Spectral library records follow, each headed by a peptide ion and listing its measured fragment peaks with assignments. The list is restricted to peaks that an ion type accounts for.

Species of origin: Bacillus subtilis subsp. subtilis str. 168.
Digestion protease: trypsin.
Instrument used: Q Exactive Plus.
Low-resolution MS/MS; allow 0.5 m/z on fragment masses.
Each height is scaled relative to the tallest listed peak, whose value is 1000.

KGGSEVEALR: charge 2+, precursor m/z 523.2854
169.1 = 21 [b2-NH3+]
175.2 = 78 [y1+]
186.2 = 36 [b2+]
288.3 = 25 [y2+]
359.3 = 206 [y3+]
360.4 = 25 [y3+ 13C]
442.4 = 57 [b5-NH3+]
488.4 = 217 [y4+]
489.4 = 31 [y4+ 13C]
587.4 = 229 [y5+]
588.5 = 86 [y5+ 13C]
670.4 = 25 [b7-NH3+]
687.5 = 95 [b7+]
688.4 = 19 [b7+ 13C]
716.6 = 92 [y6+]
717.5 = 20 [y6+ 13C]
758.4 = 73 [b8+]
785.6 = 35 [y7-H2O+]
803.4 = 98 [y7+]
804.4 = 28 [y7+ 13C]
842.6 = 28 [y8-H2O+]
860.6 = 235 [y8+]
861.6 = 71 [y8+ 13C]
871.5 = 76 [b9+]
899.5 = 89 [y9-H2O+]
900.7 = 56 [y9-H2O+ 13C]
917.6 = 1000 [y9+]
918.6 = 489 [y9+ 13C]
Confidence: 0.99

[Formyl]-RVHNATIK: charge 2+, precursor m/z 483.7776
147.1 = 78 [y1+]
185.0 = 30 [b1+]
242.2 = 22 [y2-H2O+]
260.2 = 53 [y2+]
268.2 = 150 [b4++]
303.7 = 162 [b5++]
345.3 = 1000 [b6-H2O++]
354.3 = 204 [b6++]
421.3 = 158 [b3+]
422.4 = 53 [b3+ 13C]
432.2 = 34 [y4+]
535.3 = 78 [b4+]
589.4 = 22 [b5-NH3+]
606.3 = 158 [b5+]
607.4 = 59 [b5+ 13C]
689.4 = 335 [b6-H2O+]
690.5 = 103 [b6-H2O+ 13C]
707.4 = 260 [b6+]
708.4 = 63 [b6+ 13C]
792.4 = 133 [a7+]
820.4 = 408 [b7+]
821.6 = 183 [b7+ 13C]
Confidence: 0.90